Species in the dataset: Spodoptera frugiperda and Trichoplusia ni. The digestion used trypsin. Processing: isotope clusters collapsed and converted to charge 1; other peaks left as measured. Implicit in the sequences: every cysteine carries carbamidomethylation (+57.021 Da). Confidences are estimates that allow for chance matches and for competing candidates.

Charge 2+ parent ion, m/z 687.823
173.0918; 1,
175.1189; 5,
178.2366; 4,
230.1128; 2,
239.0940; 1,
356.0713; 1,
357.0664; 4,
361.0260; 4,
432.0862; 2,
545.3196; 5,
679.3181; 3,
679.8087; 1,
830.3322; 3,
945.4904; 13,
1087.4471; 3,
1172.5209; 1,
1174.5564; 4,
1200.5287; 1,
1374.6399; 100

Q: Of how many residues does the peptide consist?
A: The peptide has 11 residues.

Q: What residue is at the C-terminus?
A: Arginine [R].

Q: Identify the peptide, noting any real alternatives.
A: AENDERDAWLR - firm, 99%

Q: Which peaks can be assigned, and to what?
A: 1374.6399 (precursor) | 945.4904 (y(7)) | 545.3196 (y(4)) | 175.1189 (y(1)) | 1174.5564 (y(9)) | 1087.4471 (b(9)) | 830.3322 (b(7)) | 1200.5287 (b(10)) | 173.0918 (a(2))

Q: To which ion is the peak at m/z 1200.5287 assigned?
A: That peak, m/z 1200.5287, is b(10): the first 10 residues (AENDERDAWL), charge 1+.